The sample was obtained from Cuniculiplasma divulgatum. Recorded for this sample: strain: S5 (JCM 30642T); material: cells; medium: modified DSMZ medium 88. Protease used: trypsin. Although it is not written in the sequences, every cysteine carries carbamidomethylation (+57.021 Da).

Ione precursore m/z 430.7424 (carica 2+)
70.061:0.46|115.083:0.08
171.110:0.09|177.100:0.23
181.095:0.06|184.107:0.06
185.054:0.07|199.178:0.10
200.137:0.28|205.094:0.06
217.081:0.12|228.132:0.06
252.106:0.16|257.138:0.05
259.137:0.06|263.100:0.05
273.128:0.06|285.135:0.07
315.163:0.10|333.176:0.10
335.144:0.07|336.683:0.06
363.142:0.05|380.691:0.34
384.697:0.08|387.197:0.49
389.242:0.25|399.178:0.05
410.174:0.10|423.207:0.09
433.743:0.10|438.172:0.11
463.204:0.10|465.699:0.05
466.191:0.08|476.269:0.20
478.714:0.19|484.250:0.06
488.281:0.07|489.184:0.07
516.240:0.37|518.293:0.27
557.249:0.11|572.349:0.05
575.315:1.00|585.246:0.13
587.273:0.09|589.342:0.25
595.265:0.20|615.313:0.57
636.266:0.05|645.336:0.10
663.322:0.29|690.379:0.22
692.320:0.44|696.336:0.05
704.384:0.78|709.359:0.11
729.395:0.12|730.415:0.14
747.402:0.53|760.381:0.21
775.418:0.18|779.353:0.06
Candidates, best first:
1. LGTAEITR	90%
Molecular formula: C36H65N11O13
Error: -7.1 ppm
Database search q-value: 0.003
Taxon: Cuniculiplasma divulgatum
Annotated peaks: b2 at 171.110, y2-NH3 at 259.137, y6-H2O++ at 336.683, y4 at 518.293, y6 at 690.379, y7-H2O at 729.395, y7 at 747.402